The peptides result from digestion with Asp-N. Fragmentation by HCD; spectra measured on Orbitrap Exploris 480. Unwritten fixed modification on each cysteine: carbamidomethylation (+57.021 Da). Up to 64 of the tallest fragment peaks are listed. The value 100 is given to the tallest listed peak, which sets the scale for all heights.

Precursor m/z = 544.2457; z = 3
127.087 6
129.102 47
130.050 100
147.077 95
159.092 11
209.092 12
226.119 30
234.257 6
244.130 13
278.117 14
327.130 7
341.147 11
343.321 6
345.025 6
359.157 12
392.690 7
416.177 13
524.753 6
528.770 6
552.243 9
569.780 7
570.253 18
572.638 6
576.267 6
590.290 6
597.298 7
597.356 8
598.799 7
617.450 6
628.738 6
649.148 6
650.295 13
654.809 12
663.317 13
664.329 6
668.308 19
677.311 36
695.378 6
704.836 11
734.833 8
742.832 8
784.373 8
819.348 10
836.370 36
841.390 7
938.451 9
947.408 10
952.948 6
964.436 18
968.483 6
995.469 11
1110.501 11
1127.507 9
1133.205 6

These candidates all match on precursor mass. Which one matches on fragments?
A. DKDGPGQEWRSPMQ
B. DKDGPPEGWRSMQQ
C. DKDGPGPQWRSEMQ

C, which is DKDGPGPQWRSEMQ. b and y ions matched: 8 for A, 5 for B and 11 for C.

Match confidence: very strong, 99%
What each peak is:
130.050  y1-17
147.077  y1
159.092  imm W
226.119  b2-18
244.130  b2
278.117  y2
327.130  int(DGPG)
341.147  b3-18
359.157  b3
416.177  b4
552.243  b6-18
570.253  b6
650.295  y5
668.308  b12-18^2
677.311  b12^2
742.832  b13^2
784.373  int(PQWRSE)
819.348  y6-17
836.370  y6
947.408  y7-17
964.436  y7